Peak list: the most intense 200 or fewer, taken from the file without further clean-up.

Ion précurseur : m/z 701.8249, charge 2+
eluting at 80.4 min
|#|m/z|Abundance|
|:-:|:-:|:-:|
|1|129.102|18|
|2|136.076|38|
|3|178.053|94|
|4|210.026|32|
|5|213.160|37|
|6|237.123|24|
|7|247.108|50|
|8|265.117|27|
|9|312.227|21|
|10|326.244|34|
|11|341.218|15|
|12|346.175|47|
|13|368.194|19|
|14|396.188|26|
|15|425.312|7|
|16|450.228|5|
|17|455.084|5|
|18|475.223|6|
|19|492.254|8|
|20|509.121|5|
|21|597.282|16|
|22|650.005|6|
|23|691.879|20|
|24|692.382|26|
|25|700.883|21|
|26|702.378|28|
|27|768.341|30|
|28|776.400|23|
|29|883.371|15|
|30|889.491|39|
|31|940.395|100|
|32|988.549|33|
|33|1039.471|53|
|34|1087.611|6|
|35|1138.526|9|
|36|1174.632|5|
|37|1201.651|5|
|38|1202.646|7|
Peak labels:
| m/z | ion |
|---|---|
| 597.282 | y5 |
| 768.341 | y7 |
| 883.371 | y8 |
| 940.395 | y9 |
| 1039.471 | y10 |
| 1138.526 | y11 |
| 265.117 | b2 |
| 247.108 | b2-H2O |
| 346.175 | b3-H2O |
| 237.123 | a2 |
| 136.076 | imm(Y) |
Assignment: YTVVGDGNGFMSR
Estimated confidence: 99%
PTMs: none
Intensity explained: 43%
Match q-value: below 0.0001
Precursor neutral mass: 1401.635 Da

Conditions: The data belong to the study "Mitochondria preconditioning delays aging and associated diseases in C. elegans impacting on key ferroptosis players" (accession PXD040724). The sample analysed here came from Caenorhabditis elegans. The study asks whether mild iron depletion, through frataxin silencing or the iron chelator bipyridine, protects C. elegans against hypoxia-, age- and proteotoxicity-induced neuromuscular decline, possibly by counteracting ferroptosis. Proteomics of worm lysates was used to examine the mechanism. Protein cleavage by trypsin. Mass spectrometer used: Q Exactive.